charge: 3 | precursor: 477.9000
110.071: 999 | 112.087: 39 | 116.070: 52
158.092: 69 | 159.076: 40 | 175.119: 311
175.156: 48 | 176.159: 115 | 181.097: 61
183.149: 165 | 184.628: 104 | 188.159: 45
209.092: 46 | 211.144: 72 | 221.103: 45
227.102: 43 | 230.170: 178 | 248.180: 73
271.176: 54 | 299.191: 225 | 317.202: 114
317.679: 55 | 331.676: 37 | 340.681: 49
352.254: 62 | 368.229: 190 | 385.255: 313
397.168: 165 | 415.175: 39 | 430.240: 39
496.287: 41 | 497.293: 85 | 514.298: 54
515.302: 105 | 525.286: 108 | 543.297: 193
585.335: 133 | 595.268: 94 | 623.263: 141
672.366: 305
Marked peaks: 175.119 y1, 385.255 y3, 514.298 y4, 585.335 y5, 672.366 y6, 397.168 b1, 623.263 b3, 158.092 y1-NH3, 271.176 y2-NH3, 368.229 y3-NH3, 496.287 y4-H2O, 525.286 b3-H3PO4, 331.676 b4-H3PO4 2+, 415.175 b5-H2O 2+, 595.268 a3, 159.076 internal-SA, 183.149 internal-PI-CO, 209.092 internal-PE-H2O, 211.144 internal-PI, 227.102 internal-PE, 110.071 imm H, 112.087 imm R-NH3, 230.170 intact tag
Call: [+229.1629]-S[+79.9663]PEHSAEPIR
Assignment confidence: almost certain
Formula: C55[13C]4H96N16[15N]O22P; Precursor error: +1.7 ppm; Explained intensity: 71%; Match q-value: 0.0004; Observed mass: 1430.678 Da; Stretches of unproven order: P2-E3, P8-I9

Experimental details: Species: Homo sapiens. Experimental condition: strain: KKU-100; material: biliary tract cancer cells; extract: IMAC phosphopeptide enrichment. Protein digestion was performed with trypsin. Mass spectrometer: Q Exactive.